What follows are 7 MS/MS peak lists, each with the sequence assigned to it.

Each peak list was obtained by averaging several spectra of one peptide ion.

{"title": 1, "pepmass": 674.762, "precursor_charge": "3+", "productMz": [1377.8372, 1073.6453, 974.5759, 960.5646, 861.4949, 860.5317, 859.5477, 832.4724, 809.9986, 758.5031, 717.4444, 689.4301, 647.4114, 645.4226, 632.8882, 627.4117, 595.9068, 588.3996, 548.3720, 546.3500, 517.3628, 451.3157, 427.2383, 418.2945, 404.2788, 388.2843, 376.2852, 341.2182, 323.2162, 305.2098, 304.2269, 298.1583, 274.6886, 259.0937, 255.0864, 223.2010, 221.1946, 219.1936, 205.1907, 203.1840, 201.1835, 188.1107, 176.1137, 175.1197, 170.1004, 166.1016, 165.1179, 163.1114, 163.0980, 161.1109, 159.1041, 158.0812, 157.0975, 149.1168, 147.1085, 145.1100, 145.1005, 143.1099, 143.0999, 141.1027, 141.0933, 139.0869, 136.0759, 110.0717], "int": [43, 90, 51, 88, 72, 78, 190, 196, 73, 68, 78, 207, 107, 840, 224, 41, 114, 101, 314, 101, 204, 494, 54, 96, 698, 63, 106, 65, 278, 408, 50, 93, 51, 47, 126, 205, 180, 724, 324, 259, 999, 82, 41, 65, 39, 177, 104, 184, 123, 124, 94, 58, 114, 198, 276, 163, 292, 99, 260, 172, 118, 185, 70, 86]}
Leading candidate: [+304.2054]-VIAEDK[+304.2054]LPPK[+304.2054]
Assignment confidence: confident, 99%
Species: Escherichia coli | Order not fixed by the main ion series: none
Ion assignments:
645.42  y3
404.28  b1
451.32  y1
305.21  cleaved tag
548.37  y2
323.22  y3++
632.89  b6++
689.43  b7++
517.36  b2
832.47  b5
595.91  y5++
376.29  a1
588.40  b3
717.44  b4
810.00  y9++
758.50  y4
274.69  y2++
1377.84  b7
627.41  y3-H2O

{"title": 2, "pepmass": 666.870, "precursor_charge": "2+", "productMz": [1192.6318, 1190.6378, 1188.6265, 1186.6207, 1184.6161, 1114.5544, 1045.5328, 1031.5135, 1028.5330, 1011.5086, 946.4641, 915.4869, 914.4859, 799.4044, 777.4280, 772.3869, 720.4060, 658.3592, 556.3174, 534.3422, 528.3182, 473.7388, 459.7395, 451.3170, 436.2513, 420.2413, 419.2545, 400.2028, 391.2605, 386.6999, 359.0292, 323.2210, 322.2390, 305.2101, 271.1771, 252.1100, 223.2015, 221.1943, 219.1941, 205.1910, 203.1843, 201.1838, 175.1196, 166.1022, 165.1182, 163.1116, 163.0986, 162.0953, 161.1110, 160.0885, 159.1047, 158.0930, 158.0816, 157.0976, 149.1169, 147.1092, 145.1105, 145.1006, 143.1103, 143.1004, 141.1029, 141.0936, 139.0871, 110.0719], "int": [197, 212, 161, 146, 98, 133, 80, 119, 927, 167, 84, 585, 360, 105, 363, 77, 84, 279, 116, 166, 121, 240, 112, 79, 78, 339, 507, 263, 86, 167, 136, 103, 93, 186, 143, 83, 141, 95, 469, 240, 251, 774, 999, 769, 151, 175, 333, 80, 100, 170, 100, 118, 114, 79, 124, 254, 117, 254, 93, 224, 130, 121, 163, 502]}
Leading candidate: [+304.2054]-NHGGEFVLR
Assignment confidence: confident, 99%
Species: Escherichia coli | Order not fixed by the main ion series: G4-E5
Ion assignments:
175.12  y1
419.25  b1
110.07  imm. H
777.43  y7
914.49  y8
658.36  p-NH3++
400.20  b5++
473.74  b6++
305.21  cleaved tag
534.34  y4
271.18  y2-NH3
528.32  a2
158.09  y1-NH3
556.32  b2
799.40  b5
391.26  a1
720.41  y6
946.46  b6
252.11  internal-HGG
1045.53  b7

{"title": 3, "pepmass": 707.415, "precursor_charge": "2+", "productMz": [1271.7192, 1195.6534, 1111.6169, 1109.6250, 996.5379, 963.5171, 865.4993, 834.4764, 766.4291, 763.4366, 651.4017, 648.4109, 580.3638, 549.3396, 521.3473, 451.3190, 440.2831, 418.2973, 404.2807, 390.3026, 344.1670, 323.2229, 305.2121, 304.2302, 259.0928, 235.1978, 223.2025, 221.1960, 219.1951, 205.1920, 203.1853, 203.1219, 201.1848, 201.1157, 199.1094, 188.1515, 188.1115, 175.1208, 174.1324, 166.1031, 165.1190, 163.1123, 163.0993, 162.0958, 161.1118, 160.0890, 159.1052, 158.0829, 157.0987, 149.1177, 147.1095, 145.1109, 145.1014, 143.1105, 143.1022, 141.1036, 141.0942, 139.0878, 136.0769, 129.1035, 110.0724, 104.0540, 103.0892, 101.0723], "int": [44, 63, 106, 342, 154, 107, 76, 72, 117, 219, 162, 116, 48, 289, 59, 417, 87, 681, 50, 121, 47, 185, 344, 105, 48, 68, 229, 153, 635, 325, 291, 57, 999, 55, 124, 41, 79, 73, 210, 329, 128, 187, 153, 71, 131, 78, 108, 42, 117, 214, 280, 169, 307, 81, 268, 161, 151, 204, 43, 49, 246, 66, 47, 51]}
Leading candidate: [+304.2054]-LMVDAEK[+304.2054]
Assignment confidence: confident, 99%
Species: Escherichia coli | Order not fixed by the main ion series: none
Ion assignments:
418.30  b1
451.32  y1
305.21  cleaved tag
549.34  b2
763.44  b4
651.40  y3
996.54  y6
390.30  a1
766.43  y4
648.41  b3
963.52  b6
865.50  y5
834.48  b5
104.05  imm. M
521.35  a2
580.36  y2

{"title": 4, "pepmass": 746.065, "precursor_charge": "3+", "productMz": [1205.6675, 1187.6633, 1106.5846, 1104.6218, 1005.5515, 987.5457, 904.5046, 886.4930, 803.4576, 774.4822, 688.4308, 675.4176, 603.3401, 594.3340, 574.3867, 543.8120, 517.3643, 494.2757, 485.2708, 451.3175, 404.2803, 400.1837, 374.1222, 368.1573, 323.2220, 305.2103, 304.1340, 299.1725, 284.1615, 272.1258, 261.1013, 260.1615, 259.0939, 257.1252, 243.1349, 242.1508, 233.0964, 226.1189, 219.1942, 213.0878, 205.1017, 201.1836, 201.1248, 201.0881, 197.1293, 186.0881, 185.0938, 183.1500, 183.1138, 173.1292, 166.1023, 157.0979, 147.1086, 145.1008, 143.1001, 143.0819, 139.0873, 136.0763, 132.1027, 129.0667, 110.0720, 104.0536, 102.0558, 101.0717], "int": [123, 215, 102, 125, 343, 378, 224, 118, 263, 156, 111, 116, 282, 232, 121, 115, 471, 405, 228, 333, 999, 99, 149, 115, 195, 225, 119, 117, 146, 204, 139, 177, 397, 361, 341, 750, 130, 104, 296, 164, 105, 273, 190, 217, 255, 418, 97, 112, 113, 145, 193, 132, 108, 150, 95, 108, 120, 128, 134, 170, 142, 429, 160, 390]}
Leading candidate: [+304.2054]-VIGNDTTVTMAAEAGQLQL
Assignment confidence: confident, 99%
Species: Escherichia coli | Order not fixed by the main ion series: M10-L17
Ion assignments:
404.28  b1
242.15  y2-H2O
517.36  b2
104.05  imm. M
101.07  imm. Q
987.55  b7-H2O
257.13  internal-AGQ
1005.55  b7
243.13  y2-NH3
803.46  b5
305.21  cleaved tag
904.50  b6
1187.66  b9-H2O
272.13  internal-AAE
260.16  y2
102.06  imm. E
132.10  y1
1104.62  b8
1205.67  b9
574.39  b3
304.13  internal-TMA
886.49  b6-H2O
299.17  internal-GQL
688.43  b4
400.18  internal-IGND

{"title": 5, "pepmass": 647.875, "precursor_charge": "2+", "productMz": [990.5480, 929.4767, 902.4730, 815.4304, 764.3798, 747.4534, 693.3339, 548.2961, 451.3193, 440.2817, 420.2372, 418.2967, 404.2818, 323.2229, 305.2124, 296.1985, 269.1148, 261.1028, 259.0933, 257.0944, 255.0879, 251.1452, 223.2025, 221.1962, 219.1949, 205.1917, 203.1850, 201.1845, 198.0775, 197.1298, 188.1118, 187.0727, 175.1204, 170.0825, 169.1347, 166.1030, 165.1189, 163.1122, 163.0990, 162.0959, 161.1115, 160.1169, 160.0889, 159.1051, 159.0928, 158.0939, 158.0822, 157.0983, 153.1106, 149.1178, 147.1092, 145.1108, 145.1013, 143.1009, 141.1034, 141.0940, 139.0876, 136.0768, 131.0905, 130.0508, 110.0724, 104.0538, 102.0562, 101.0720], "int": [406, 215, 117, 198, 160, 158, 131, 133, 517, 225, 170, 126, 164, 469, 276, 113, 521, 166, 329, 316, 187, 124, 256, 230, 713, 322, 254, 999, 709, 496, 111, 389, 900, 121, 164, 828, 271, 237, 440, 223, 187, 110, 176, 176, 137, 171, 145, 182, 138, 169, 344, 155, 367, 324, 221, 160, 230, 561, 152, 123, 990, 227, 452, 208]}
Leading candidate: [+304.2054]-NEVVNFLR
Assignment confidence: fairly confident, 90%
Species: Escherichia coli | Order not fixed by the main ion series: N1-E2, V3-L7
Ion assignments:
175.12  y1
102.06  imm. E
990.55  b6-NH3
305.21  cleaved tag
158.09  y1-NH3
747.45  y6
548.30  b2

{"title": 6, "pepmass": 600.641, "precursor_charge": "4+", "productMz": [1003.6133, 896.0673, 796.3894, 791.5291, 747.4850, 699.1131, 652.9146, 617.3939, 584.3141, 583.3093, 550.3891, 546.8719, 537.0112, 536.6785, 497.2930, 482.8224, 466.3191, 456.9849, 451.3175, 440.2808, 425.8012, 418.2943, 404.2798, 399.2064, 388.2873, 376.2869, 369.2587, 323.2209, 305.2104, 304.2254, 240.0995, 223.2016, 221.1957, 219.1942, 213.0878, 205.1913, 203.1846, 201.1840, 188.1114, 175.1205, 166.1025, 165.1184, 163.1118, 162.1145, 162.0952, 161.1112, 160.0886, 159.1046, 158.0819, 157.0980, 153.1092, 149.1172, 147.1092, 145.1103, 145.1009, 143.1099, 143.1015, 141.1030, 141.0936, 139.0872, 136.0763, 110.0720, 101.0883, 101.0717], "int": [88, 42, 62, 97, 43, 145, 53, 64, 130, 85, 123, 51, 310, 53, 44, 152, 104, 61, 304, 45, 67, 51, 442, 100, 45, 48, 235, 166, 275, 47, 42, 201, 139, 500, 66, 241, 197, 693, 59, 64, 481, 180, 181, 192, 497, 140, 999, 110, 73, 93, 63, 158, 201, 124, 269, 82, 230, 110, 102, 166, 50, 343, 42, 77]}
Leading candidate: [+304.2054]-K[+304.2054]LNK[+304.2054]PDLQVK[+304.2054]
Assignment confidence: fairly confident, 90%
Species: Escherichia coli | Order not fixed by the main ion series: P5-D6, L7-Q8
Ion assignments:
537.01  b6+++
451.32  y1
305.21  cleaved tag
369.26  b1++
482.82  b3++
550.39  y2
466.32  b4+++
791.53  y4
1003.61  y6
101.07  imm. Q
425.80  b2++
617.39  b8+++

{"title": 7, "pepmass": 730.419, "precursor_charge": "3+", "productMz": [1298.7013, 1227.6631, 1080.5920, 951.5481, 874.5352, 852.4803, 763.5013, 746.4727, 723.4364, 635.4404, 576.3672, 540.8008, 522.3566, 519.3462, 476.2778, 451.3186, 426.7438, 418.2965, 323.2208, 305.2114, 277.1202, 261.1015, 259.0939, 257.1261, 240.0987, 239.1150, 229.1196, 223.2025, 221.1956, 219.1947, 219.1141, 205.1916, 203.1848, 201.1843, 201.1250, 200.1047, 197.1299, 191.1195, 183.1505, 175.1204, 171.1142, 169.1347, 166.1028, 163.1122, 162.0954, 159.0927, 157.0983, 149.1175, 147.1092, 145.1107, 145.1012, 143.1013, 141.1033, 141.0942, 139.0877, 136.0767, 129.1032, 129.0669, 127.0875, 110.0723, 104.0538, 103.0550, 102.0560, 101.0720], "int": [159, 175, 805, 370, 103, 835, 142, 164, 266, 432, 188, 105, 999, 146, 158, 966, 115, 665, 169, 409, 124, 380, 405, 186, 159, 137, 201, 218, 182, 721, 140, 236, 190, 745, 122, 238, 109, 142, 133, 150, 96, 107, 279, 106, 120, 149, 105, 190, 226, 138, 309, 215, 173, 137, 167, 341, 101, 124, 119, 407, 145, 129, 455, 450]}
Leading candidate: [+304.2054]-LTGFEVEFAQQLAK[+304.2054]
Assignment confidence: confident, 99%
Species: Escherichia coli | Order not fixed by the main ion series: none
Ion assignments:
522.36  y2
451.32  y1
852.48  b5
1080.59  b7
418.30  b1
102.06  imm. E
101.07  imm. Q
635.44  y3
305.21  cleaved tag
951.55  b6
723.44  b4
576.37  b3
1227.66  b8
746.47  y4-NH3
1298.70  b9
519.35  b2
763.50  y4
874.54  y5-NH3

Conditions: The sample was taken from Escherichia coli. These are HCD spectra.